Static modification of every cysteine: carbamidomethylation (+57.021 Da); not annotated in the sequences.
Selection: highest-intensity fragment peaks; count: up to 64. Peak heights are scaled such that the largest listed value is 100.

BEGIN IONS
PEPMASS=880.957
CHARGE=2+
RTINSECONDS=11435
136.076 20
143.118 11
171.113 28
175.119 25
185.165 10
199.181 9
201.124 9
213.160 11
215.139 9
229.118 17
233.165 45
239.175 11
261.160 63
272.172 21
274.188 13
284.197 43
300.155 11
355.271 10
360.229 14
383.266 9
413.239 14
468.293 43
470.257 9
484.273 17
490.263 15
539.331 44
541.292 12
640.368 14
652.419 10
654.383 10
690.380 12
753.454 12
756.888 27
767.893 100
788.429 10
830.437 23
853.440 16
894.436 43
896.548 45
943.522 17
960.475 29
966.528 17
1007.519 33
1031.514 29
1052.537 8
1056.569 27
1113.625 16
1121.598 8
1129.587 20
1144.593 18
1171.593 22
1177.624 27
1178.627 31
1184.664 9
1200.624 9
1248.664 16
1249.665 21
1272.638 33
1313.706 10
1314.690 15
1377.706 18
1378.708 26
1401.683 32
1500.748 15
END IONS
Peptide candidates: {"FLVETDCPFLAPVPR": "very strong"}
Modified residues: only the fixed ones
Matched intensity: 29%
Backbone bonds with an ion: 10 of 14
Measured neutral mass: 1759.899 Da
Peak identities:
261.160: b2
233.165: a2
539.331: y5
468.293: y4
1272.638: y11
1401.683: y12
1056.569: y9
175.119: y1
1171.593: y10
272.172: y2
1500.748: y13
360.229: b3
652.419: y6
Probable co-eluting peptide: VALVEAGIIGM[Oxidation]TVSEVR/2 at m/z 880.48, with b2 171.113, y2 274.188, b3 284.197, b4 383.266, y4 490.263, b7 640.368, y6 690.380, b8 753.454, y8 894.436, y9 1007.519, y11 1177.624, y12 1248.664, y13 1377.706

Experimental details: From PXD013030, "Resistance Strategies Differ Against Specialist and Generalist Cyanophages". Sample conditions: organism: Synechococcus; treatment: cyanophage infection. Digestion of the proteins employed trypsin. These are HCD spectra acquired on Q Exactive.